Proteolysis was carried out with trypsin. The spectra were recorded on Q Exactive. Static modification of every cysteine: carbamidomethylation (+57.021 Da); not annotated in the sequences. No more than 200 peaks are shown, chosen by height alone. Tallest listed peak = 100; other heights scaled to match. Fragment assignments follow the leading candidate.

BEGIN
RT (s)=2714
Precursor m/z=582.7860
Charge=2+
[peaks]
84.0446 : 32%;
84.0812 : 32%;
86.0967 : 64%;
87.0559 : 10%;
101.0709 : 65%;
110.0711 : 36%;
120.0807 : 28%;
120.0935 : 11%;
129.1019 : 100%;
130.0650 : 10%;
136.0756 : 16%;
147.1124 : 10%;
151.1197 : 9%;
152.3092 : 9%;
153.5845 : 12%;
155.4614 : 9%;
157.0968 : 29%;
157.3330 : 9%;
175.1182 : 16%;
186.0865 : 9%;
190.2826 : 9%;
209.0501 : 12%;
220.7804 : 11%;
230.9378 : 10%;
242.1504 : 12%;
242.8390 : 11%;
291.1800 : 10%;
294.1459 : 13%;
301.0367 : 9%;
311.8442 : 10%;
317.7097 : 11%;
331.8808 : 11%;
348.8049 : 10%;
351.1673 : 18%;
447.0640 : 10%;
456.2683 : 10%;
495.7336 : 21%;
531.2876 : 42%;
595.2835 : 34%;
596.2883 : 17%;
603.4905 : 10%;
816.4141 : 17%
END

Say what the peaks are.
147.1124 (y(1)), 294.1459 (y(2)), 351.1673 (y(3)), 595.2835 (y(5)), 157.0968 (b(2)), 531.2876 (y(5)-CH4SO), 816.4141 (y(8)-CH4SO), 495.7336 (y(9)-H2O^2), 129.1019 (a(2)), 84.0446 (imm(Q-NH3)), 84.0812 (imm(K-NH3)), 86.0967 (imm(L/I)), 101.0709 (imm(Q)), 120.0807 (imm(F)), 596.2883 (y(5) isotope)

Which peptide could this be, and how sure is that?
GVQGDLPFGM[+15.9949]K
ID confidence: near certain
Alternatives: none close